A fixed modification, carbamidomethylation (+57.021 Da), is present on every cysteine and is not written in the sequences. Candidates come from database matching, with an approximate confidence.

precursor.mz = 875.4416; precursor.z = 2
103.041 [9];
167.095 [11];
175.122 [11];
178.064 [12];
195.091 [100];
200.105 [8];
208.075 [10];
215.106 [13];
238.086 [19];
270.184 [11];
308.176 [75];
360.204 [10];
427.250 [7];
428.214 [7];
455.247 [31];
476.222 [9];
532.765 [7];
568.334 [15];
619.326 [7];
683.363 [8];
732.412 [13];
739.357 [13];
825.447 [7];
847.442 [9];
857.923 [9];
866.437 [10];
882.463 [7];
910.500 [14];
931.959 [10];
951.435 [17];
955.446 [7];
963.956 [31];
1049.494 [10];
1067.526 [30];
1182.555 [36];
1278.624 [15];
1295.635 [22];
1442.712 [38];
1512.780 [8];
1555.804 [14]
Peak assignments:
175.122  y1+
619.326  y5+
732.412  y6+
847.442  y7+
1067.526  y9+
1182.555  y10+
1295.635  y11+
1442.712  y12+
1555.804  y13+
195.091  b2+
308.176  b3+
455.247  b4+
568.334  b5+
683.363  b6+
1278.624  y11-NH3+
167.095  a2+
427.250  a4+
866.437  p-H2O++
Best match: GHIFIDGYDIQSQTR
Probability correct: 99%
Close rivals: none
Modifications: none
Chemical formula: C77H116N22O25
Cleavages seen: 9 of 14
Protein: ABC transporter ATP-binding protein (BTBSAS_160006, A0A1D2L2S1)
Position in protein: 417-431
Observed mass: 1748.869 Da

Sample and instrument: Sample details: material: bacterial cells; medium: meat simulation medium; time: exponential growth phase. Digestion: trypsin. Instrument: Q Exactive HF-X (fragmentation by HCD).